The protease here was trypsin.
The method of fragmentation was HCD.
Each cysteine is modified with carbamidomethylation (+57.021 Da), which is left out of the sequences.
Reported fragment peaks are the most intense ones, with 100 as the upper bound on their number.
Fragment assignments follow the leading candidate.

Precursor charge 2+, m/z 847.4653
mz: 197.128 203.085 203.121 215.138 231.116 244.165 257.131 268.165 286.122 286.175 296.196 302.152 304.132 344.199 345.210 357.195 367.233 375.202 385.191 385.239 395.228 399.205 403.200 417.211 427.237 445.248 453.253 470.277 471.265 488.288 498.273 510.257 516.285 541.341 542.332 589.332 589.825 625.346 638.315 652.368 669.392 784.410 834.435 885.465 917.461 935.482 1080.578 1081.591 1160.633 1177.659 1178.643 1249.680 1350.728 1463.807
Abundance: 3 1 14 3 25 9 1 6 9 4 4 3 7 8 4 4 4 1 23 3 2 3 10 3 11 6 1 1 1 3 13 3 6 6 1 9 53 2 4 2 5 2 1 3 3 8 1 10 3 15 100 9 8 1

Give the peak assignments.
* 197.128 = int PV
* 203.121 = a2
* 215.138 = int IT
* 231.116 = b2
* 244.165 = y2
* 268.165 = int ITA-H2O
* 286.175 = int ITA
* 344.199 = b3
* 345.210 = y3
* 395.228 = int PPVT
* 427.237 = b4-H2O
* 445.248 = b4
* 488.288 = a5
* 498.273 = b5-H2O
* 510.257 = int PPVTN[Deamidated]
* 516.285 = b5
* 541.341 = y5
* 589.825 = y11++
* 625.346 = y12++
* 638.315 = int PPVTN[Deamidated]Q
* 652.368 = y6-NH3
* 669.392 = y6
* 784.410 = y7
* 885.465 = y8
* 1081.591 = y10
* 1160.633 = y11-H2O
* 1178.643 = y11
* 1249.680 = y12
* 1350.728 = y13
* 1463.807 = y14

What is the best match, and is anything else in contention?
MVITAPPVTN[Deamidated]QPVTPK (high)